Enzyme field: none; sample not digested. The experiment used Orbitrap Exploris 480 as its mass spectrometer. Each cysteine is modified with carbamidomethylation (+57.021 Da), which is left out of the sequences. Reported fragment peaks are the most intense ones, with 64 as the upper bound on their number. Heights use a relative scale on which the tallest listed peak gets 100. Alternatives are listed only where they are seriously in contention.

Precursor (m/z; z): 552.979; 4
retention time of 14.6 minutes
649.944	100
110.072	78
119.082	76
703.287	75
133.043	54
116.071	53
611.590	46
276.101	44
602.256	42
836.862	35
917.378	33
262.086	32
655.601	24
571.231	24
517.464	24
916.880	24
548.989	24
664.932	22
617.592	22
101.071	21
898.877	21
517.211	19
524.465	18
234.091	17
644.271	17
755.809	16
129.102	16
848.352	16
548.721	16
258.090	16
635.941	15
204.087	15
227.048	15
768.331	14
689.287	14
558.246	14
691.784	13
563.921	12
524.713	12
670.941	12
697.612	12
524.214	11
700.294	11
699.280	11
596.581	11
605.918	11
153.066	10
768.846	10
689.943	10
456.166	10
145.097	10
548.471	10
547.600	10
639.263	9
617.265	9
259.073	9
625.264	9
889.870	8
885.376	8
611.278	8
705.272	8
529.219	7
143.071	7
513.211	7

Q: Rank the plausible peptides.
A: TCSCSRGRWACQQGTHCP (prob. 0.99)

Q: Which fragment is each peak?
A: imm Q = 101.071 | imm H = 110.072 | y1 = 116.071 | imm C(cam) = 133.043 | a2 = 234.091 | y2-H2O = 258.090 | b2 = 262.086 | y2 = 276.101 | internal GTHC = 456.166 | parent-H2O++++ = 548.471 | parent-NH3++++ = 548.721 | y5 = 571.231 | y16+++ = 649.944 | b11++ = 691.784 | y17+++ = 703.287 | b12++ = 755.809 | b14++ = 848.352 | b15-H2O++ = 889.870 | b15++ = 898.877

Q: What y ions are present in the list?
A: y1, y2, y5, y16 and y17.

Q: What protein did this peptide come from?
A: Mucin-6 (MUC6, Q6W4X9), residues 848 to 865.

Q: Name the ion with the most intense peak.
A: It is y16+++ at m/z 649.944: the last 16 residues (SCSRGRWACQQGTHCP), charge 3+.

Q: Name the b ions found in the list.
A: b2, b11, b12, b14 and b15.